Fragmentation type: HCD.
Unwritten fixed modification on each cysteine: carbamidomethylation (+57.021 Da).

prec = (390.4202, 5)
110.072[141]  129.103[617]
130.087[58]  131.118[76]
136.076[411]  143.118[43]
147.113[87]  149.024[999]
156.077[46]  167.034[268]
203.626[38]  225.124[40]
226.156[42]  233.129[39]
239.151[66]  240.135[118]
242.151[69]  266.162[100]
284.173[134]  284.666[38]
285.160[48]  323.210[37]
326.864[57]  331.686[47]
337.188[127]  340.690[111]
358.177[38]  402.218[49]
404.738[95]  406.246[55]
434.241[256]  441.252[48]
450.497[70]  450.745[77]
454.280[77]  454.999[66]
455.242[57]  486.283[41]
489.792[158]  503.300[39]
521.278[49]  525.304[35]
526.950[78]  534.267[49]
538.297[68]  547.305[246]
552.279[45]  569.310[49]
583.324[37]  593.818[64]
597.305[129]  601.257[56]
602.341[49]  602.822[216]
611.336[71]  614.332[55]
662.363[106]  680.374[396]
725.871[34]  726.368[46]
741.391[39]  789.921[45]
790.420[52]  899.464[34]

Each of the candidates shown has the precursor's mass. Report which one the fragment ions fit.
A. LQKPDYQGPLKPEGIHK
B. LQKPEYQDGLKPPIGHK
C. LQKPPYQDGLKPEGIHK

C, peptide LQKPPYQDGLKPEGIHK. Matching the b and y ions to the spectrum gives 12 for A, 8 for B and 15 for C.

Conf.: 0.99
Peak assignments: imm. H 110.072, y1-H2O 129.103, y1-NH3 130.087, imm. Y 136.076, y1 147.113, b2-NH3 225.124, b2 242.151, y2-H2O 266.162, y2 284.173, KPP internal 323.210, y9^3+ 326.864, y6-H2O^2+ 331.686, y6^2+ 340.690, PPY internal 358.177, y7^2+ 404.738, y4 454.280, y9^2+ 489.792, y14^3+ 526.950, PEGIH internal 534.267, y10-H2O^2+ 538.297, y10^2+ 547.305, y5 583.324, y11-NH3^2+ 602.822, y11^2+ 611.336, y6-H2O 662.363, y6 680.374, y13^2+ 741.391, y14^2+ 789.921, y14^2+ isotope 790.420